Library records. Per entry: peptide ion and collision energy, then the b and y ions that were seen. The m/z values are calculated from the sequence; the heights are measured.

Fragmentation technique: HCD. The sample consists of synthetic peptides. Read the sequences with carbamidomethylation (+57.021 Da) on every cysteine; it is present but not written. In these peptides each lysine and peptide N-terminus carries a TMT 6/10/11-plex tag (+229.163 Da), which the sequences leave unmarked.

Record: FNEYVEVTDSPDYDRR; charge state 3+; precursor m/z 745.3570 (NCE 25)
166.114 | 690 y2++;
175.119 | 80 y1;
305.159 | 520 y4++;
331.220 | 170 y2;
362.672 | 20 y5++;
377.239 | 20 b1;
411.199 | 60 y6++;
454.715 | 1000 y7++;
491.282 | 10 b2;
512.228 | 20 y8++;
562.752 | 30 y9++;
609.310 | 10 y4;
612.286 | 120 y10++;
620.324 | 70 b3;
676.807 | 20 y11++;
783.387 | 110 b4;
807.873 | 40 y13++;
821.390 | 30 y6;
882.456 | 100 b5;
908.422 | 30 y7;
929.416 | 20 y15++;
1011.498 | 140 b6;
1023.449 | 10 y8;
1030.476 | 50 b15++;
1110.567 | 70 b7;
1124.497 | 10 y9;
1211.615 | 20 b8;
1326.641 | 250 b9;
1413.674 | 40 b10;
1625.753 | 50 b12;
1903.844 | 50 b14

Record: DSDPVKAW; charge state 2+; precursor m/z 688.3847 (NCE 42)
205.097 | 30 y1;
345.197 | 200 b1;
432.229 | 100 b2;
547.256 | 1000 b3;
550.821 | 60 b6++;
586.340 | 20 b7++;
633.392 | 160 y3;
644.309 | 120 b4;
732.461 | 20 y4;
743.377 | 130 b5;
829.513 | 340 y5;
1031.572 | 40 y7

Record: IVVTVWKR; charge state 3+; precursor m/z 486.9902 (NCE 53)
175.119 | 460 y1;
343.254 | 1000 b1;
442.323 | 800 b2;
532.377 | 10 y2;
541.391 | 260 b3;
642.439 | 90 b4;
718.456 | 20 y3;
817.525 | 10 y4;
918.572 | 10 y5

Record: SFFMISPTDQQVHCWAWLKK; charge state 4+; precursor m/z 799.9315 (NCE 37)
317.202 | 80 b1;
367.270 | 60 y2++;
376.276 | 240 y1;
423.812 | 130 y3++;
464.271 | 190 b2;
516.852 | 230 y4++;
529.639 | 300 y8+++;
552.371 | 260 y5++;
562.662 | 40 y9+++;
611.339 | 590 b3;
645.410 | 530 y6++;
648.034 | 50 y11+++;
686.377 | 90 y12+++;
725.426 | 880 y7++;
733.534 | 110 y2;
742.380 | 930 b4;
752.410 | 230 y14+++;
781.421 | 130 y15+++;
793.955 | 1000 y8++;
843.489 | 360 y9++;
846.618 | 80 y3;
855.464 | 590 b5;
874.437 | 50 b13++;
907.519 | 90 y10++;
942.496 | 600 b6;
954.453 | 40 b14++;
971.548 | 60 y11++;
1029.061 | 70 y12++;
1032.697 | 70 y4;
1079.585 | 50 y13++;
1103.734 | 90 y5;
1128.112 | 140 y14++;
1140.596 | 40 b8;
1171.628 | 60 y15++;
1289.813 | 60 y6;
1383.682 | 40 b10

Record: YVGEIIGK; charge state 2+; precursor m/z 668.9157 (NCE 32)
376.276 | 150 y1;
393.234 | 1000 b1;
433.297 | 780 y2;
492.302 | 530 b2;
546.381 | 590 y3;
549.323 | 260 b3;
659.465 | 450 y4;
678.366 | 800 b4;
788.508 | 210 y5;
791.450 | 680 b5;
845.529 | 1000 y6;
904.534 | 470 b6;
944.598 | 920 y7;
961.556 | 90 b7

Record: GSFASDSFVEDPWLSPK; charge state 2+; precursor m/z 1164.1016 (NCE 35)
287.192 | 30 b1;
374.224 | 50 b2;
376.276 | 150 y1;
473.328 | 1000 y2;
521.292 | 80 b3;
560.361 | 420 y3;
592.329 | 110 b4;
673.445 | 120 y4;
679.361 | 50 b5;
794.388 | 320 b6;
859.524 | 40 y5;
881.420 | 100 b7;
956.577 | 670 y6;
1028.489 | 190 b8;
1071.604 | 50 y7;
1127.557 | 120 b9;
1200.646 | 30 y8;
1256.600 | 120 b10;
1299.715 | 40 y9;
1371.627 | 610 b11;
1446.783 | 20 y10;
1468.679 | 20 b12;
1533.815 | 40 y11;
1654.759 | 30 b13

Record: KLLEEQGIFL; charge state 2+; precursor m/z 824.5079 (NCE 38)
279.170 | 110 y2;
536.344 | 160 b5++;
587.428 | 50 b1;
600.374 | 310 b6++;
628.884 | 1000 b7++;
685.426 | 160 b8++;
700.512 | 30 b2;
758.961 | 30 b9++;
813.596 | 20 b3;
942.639 | 30 b4;
1071.681 | 30 b5;
1199.740 | 20 b6;
1256.761 | 60 b7;
1369.846 | 10 b8

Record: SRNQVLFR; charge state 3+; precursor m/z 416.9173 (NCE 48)
175.119 | 1000 y1;
237.155 | 130 b2++;
294.177 | 210 b3++;
317.202 | 200 b1;
322.187 | 360 y2;
358.206 | 320 b4++;
407.740 | 70 b5++;
435.271 | 440 y3;
473.303 | 60 b2;
534.340 | 150 y4;
587.346 | 170 b3;
662.398 | 40 y5;
715.405 | 40 b4;
776.441 | 50 y6;
814.473 | 20 b5

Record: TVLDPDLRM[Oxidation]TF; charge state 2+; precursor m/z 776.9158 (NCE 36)
166.086 | 10 y1;
267.134 | 10 y2;
331.218 | 140 b1;
430.286 | 140 b2;
543.370 | 110 b3;
570.335 | 40 b8++;
658.397 | 1000 b4;
683.354 | 160 y5;
870.477 | 430 b6;
895.434 | 120 y7;
983.561 | 50 b7;
1222.614 | 10 y10

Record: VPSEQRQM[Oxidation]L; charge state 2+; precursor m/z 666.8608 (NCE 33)
329.239 | 1000 b1;
463.766 | 87 b6++;
502.745 | 43 y8++;
601.313 | 43 b8++;
642.366 | 174 b4;
691.356 | 130 y5;
1004.483 | 478 y8

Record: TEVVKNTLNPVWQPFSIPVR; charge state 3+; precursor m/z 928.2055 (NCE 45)
175.119 | 680 y1;
331.218 | 310 b1;
371.240 | 500 y3;
460.260 | 1000 b2;
484.324 | 120 y4;
508.331 | 240 b5++;
559.329 | 640 b3;
565.353 | 380 b6++;
571.356 | 160 y5;
615.877 | 550 b7++;
658.397 | 520 b4;
672.419 | 170 b8++;
729.440 | 910 b9++;
777.966 | 90 b10++;
815.477 | 610 y7;
827.501 | 160 b11++;
943.536 | 180 y8;
1129.615 | 330 y9;
1325.736 | 320 y11

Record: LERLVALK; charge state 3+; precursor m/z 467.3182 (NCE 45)
314.703 | 320 b3++;
343.254 | 410 b1;
371.245 | 100 b4++;
376.276 | 1000 y1;
420.779 | 80 b5++;
464.829 | 40 y6++;
472.297 | 400 b2;
489.360 | 350 y2;
560.397 | 520 y3;
628.398 | 40 b3;
659.465 | 140 y4;
741.482 | 40 b4;
772.549 | 40 y5;
840.550 | 90 b5;
911.588 | 80 b6